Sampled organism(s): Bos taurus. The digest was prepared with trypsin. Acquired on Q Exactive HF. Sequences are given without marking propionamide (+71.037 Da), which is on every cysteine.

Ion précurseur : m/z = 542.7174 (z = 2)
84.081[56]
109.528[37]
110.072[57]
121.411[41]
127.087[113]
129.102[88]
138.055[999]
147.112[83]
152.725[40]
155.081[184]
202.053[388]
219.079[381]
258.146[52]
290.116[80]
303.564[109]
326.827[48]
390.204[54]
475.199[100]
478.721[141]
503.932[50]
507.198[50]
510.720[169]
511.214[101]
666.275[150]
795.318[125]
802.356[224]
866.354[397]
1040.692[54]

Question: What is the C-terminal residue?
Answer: Lysine, K.

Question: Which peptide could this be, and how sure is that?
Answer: AM(ox)AEEM(ox)NEK, firm

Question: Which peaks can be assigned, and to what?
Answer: 84.081 (Imm-K-NH3), 129.102 (y1-H2O+), 147.112 (y1+), 155.081 (b2-CH4SO+), 219.079 (b2+), 258.146 (y2-H2O+), 290.116 (b3+), 475.199 (y8-CH4SO++), 507.198 (y8++), 510.720 (precursor-CH4SO++), 666.275 (y5+), 795.318 (y6+), 802.356 (y7-CH4SO+), 866.354 (y7+)